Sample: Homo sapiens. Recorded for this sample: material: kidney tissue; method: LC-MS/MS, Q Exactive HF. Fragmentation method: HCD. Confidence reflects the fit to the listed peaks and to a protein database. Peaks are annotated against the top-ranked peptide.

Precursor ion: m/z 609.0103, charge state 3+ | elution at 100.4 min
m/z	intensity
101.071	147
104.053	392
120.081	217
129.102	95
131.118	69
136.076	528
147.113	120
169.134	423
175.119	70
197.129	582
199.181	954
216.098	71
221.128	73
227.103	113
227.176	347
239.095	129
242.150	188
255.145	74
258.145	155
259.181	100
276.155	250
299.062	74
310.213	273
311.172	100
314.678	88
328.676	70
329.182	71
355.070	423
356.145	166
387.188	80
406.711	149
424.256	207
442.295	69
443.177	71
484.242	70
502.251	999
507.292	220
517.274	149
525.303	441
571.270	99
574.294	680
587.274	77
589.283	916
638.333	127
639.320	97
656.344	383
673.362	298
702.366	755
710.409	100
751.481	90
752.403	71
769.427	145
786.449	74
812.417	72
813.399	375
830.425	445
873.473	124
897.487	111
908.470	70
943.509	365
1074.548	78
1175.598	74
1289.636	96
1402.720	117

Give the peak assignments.
101.071 is immonium Q, 104.053 is immonium M, 129.102 is y1-H2O, 147.113 is y1, 169.134 is int(PV-CO), 197.129 is int(PV), 199.181 is a2, 216.098 is int(NT), 227.103 is int(PE), 227.176 is b2, 242.150 is int(LQ), 258.145 is y2-H2O, 276.155 is y2, 310.213 is int(LPV), 311.172 is int(INT-H2O), 329.182 is int(INT), 356.145 is int(PEE), 387.188 is y3-H2O, 406.711 is y7-H2O^2, 424.256 is int(PVIN), 443.177 is int(SPEE), 484.242 is y4-H2O, 502.251 is y4, 525.303 is int(PVINT), 571.270 is y5-H2O, 589.283 is y5, 656.344 is int(PVINTM), 702.366 is y6, 812.417 is y7-H2O, 813.399 is y7-NH3, 830.425 is y7, 943.509 is y8, 1074.548 is y9, 1175.598 is y10, 1289.636 is y11, 1402.720 is y12

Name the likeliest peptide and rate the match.
LLPVINTMLQLSPEEK [secure]